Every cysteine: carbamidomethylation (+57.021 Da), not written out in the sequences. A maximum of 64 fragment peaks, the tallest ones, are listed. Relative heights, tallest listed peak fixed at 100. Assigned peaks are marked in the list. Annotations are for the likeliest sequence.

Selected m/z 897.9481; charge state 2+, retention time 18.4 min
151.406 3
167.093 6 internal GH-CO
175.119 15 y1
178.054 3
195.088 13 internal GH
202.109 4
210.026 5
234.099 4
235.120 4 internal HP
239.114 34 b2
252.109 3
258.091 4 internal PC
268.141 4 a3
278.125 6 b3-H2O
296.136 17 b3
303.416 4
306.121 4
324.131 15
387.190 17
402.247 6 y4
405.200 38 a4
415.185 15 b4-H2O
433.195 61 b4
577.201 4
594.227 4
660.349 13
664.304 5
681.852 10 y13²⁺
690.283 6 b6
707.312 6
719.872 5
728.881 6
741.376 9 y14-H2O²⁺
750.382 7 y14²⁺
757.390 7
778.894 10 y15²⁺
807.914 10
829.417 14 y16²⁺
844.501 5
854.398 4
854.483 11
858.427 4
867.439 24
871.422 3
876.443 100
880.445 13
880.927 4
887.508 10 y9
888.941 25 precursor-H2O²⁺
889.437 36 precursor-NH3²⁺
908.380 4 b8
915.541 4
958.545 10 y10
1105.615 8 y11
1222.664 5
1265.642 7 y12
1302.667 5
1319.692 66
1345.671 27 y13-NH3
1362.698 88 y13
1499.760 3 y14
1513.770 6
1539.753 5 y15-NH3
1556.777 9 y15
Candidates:
1. HTGHPCFAGSGIK(+43.01)GAVR - 0.70

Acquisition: Sample origin: Candidatus Nitrospira inopinata. The digestion used trypsin. Mass spectrometer: Q Exactive HF. Fragmentation method: HCD.